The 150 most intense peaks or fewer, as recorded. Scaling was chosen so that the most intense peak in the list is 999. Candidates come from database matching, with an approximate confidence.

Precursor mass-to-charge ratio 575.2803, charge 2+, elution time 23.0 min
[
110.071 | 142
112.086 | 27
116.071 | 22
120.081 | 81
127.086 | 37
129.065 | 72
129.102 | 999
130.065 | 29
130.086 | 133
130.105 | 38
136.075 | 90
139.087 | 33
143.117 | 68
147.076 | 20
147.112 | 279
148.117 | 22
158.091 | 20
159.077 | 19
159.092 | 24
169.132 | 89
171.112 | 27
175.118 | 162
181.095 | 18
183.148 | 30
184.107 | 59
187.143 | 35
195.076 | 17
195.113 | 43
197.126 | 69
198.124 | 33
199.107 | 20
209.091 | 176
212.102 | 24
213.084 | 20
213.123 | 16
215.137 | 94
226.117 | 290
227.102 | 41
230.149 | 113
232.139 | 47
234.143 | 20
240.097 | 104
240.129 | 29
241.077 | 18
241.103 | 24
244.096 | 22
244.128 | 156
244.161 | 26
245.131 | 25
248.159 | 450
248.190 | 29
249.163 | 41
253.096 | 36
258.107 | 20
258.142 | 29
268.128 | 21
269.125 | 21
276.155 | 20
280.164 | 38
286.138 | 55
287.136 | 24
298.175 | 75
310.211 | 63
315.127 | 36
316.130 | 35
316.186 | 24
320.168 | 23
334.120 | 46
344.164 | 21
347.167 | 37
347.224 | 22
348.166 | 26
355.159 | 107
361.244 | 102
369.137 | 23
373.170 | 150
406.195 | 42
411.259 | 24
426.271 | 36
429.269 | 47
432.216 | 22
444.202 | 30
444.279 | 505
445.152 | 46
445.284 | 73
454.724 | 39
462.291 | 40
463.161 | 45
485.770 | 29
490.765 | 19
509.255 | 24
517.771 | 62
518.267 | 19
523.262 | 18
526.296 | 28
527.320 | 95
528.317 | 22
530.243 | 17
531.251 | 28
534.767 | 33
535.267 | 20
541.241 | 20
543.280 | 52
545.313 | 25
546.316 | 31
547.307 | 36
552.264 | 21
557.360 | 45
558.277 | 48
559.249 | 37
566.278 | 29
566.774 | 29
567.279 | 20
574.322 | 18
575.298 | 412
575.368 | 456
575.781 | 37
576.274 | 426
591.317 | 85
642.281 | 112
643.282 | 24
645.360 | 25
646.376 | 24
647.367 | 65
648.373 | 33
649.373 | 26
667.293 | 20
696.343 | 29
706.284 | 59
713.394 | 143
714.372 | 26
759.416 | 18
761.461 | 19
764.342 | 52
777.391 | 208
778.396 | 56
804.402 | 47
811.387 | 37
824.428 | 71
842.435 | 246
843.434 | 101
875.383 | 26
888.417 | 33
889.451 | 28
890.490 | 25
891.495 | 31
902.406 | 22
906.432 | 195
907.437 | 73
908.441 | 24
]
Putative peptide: DKEWM(+15.99)PVTK (secure, 99%)
PTMs: oxidation on M5 | Chemical formula: C51H80N12O16S | Explained intensity: 52% | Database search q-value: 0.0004 | Source protein: Small ribosomal subunit protein uS5 (RPS2, P15880) | Protein positions: 57-65 | Neutral mass: 1148.546 Da | Peptide ends: one end was not made by the enzyme
Fragment assignments:
147.112  y1
248.159  y2
347.224  y3
444.279  y4
591.317  y5
777.391  y6
906.432  y7
517.771  y8^2
244.128  b2
373.170  b3
559.249  b4
706.284  b5
902.406  b7
129.102  y1-H2O
130.086  y1-NH3
230.149  y2-H2O
426.271  y4-H2O
527.320  y5-CH4SO
713.394  y6-CH4SO
842.435  y7-CH4SO
888.417  y7-H2O
485.770  y8-CH4SO^2
509.255  y8-NH3^2
226.117  b2-H2O
227.102  b2-NH3
355.159  b3-H2O
541.241  b4-H2O
642.281  b5-CH4SO
531.251  a4
543.280  precursor-CH4SO^2
566.278  precursor-H2O^2
280.164  internal PVT-H2O
298.175  internal PVT
344.164  internal M(+15.99)PV
445.152  internal EWM(+15.99)-H2O
463.161  internal EWM(+15.99)
530.243  internal WM(+15.99)PV
159.092  imm(W)
130.105  y1-H2O+i
148.117  y1+i
245.131  b2+i
249.163  y2+i
445.284  y4+i
643.282  b5-CH4SO+i
778.396  y6+i
843.434  y7-CH4SO+i
907.437  y7+i
908.441  y7+2i

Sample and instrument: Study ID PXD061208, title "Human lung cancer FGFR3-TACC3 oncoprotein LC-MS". Sample origin: Homo sapiens. The proteins were cleaved with trypsin. Spectra were acquired by HCD fragmentation; the instrument was Orbitrap Exploris 480.